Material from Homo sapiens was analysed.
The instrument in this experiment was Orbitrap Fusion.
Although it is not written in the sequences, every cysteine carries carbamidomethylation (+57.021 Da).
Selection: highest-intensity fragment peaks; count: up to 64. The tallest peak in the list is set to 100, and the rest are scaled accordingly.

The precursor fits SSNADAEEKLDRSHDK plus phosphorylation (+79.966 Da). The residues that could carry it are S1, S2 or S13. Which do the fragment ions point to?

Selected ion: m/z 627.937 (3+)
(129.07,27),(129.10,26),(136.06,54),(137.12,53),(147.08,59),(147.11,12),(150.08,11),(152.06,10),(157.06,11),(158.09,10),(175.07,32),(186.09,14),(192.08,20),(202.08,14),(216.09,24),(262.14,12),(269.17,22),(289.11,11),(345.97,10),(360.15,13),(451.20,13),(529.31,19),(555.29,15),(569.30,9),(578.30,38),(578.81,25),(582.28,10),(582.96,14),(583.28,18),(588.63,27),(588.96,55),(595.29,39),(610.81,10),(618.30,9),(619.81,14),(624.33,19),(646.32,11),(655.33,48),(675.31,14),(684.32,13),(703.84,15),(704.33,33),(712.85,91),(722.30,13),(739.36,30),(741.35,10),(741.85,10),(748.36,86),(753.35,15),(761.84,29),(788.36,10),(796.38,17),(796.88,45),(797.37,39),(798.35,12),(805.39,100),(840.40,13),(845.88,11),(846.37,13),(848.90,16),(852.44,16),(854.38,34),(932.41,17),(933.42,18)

The residue carrying it is S13: SSNADAEEKLDRS[+79.9663]HDK. A fit to y11 2+ at 704.33, y13 2+ at 797.37 and y14 2+ at 854.38 is obtained with S13 and not with S2. There is a fit between y11 2+ at 704.33, y13 2+ at 797.37 and y14 2+ at 854.38 and S13, and none between y11 2+ at 704.33, y13 2+ at 797.37 and y14 2+ at 854.38 and S1.

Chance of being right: 99%
Peak identities: 805.39 -> y14-H3PO4 2+; 712.85 -> y12-H3PO4 2+; 748.36 -> y13-H3PO4 2+; 147.08 -> a2; 655.33 -> y11-H3PO4 2+; 595.29 -> precursor-H3PO4 3+; 797.37 -> y13 2+; 854.38 -> y14 2+; 704.33 -> y11 2+; 175.07 -> b2; 739.36 -> y6-H3PO4; 761.84 -> y12 2+; 129.10 -> y1-H2O; 624.33 -> y5-H3PO4; 933.42 -> y7-NH3; 932.41 -> b9; 848.90 -> y15-H3PO4 2+; 852.44 -> y7-H3PO4; 555.29 -> y9-H3PO4 2+; 753.35 -> y12-NH3 2+; 619.81 -> y10-H3PO4 2+; 186.09 -> internal NA; 202.08 -> internal SN; 846.37 -> y14-NH3 2+ isotope; 360.15 -> b4; 722.30 -> y5; 147.11 -> y1; 262.14 -> y2; 157.06 -> b2-H2O; 289.11 -> b3; 845.88 -> y14-NH3 2+; 158.09 -> internal NA-CO; 788.36 -> y13-H2O 2+